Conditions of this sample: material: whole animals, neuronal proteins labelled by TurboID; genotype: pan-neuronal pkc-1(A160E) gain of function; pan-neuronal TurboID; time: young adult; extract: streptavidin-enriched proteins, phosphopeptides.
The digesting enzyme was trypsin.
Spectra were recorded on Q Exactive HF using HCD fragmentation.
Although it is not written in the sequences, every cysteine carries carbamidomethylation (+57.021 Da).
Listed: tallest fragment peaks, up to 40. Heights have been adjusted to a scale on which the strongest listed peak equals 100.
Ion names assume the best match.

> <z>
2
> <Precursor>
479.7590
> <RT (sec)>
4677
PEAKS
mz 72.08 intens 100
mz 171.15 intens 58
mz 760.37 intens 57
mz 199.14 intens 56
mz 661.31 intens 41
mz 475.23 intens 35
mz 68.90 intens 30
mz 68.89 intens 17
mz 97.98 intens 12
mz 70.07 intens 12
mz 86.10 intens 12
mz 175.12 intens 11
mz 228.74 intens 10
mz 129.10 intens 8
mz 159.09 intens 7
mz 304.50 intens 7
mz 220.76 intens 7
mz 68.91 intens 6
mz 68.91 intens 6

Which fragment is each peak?
175.12 y1
475.23 y4
661.31 y5
760.37 y6
199.14 b2
171.15 a2
72.08 imm. V
159.09 imm. W

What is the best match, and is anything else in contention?
VVVWGQDR
ID confidence: high, 99%

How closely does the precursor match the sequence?
Taking 479.7589 as the calculated m/z, the error equals +0.2 ppm.